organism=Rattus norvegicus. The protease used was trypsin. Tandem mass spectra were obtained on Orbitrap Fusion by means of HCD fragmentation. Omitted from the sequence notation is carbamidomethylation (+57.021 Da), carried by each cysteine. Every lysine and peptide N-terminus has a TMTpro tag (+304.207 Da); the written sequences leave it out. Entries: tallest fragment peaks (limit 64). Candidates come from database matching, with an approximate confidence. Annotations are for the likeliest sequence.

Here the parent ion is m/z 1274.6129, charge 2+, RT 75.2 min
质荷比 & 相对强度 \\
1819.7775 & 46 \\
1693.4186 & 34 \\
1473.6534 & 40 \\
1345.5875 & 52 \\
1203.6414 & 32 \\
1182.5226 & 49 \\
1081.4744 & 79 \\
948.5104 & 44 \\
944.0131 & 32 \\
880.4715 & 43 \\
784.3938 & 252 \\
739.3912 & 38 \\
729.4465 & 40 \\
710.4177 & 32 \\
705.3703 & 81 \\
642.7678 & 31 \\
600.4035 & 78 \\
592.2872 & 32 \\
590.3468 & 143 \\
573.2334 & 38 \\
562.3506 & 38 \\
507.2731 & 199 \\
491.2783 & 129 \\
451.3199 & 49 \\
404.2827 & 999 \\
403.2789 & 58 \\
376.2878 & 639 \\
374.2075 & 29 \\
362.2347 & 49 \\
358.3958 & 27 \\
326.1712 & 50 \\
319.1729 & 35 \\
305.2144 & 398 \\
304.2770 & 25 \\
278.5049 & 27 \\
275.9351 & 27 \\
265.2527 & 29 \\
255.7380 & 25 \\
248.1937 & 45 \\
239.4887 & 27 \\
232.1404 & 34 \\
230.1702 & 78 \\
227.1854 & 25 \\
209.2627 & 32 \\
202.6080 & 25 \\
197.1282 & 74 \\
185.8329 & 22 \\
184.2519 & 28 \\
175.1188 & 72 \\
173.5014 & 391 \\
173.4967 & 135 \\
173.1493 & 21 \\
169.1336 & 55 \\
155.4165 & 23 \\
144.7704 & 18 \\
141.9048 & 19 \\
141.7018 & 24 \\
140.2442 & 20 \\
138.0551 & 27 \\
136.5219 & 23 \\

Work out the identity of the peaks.
169.1336 = internal-PV-CO; 175.1188 = y1; 197.1282 = internal-PV; 305.2144 = cleaved tag; 319.1729 = y3; 326.1712 = internal-PVE; 376.2878 = a1; 404.2827 = b1; 573.2334 = internal-PVESC; 592.2872 = y5; 600.4035 = b3; 705.3703 = y6; 729.4465 = b4; 1081.4744 = y9; 1182.5226 = y10; 1203.6414 = b8; 1345.5875 = y11; 1473.6534 = y12; 1819.7775 = y15

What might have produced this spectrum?
VPVESCVQYTSCELCLGSR
Chance of being right: 99%
Alternatives: none close

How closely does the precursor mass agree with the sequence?
The mass error is +0.8 ppm, as the calculated m/z is 1274.6119.

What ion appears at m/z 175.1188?
mz=175.1188; ion=y1; description=the last residue (R), charge 1+

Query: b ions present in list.
b1, b3, b4 and b8.

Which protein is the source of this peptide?
Plexin-A1 (Plxna1, A0A8I6AGW9), residues 609 to 627.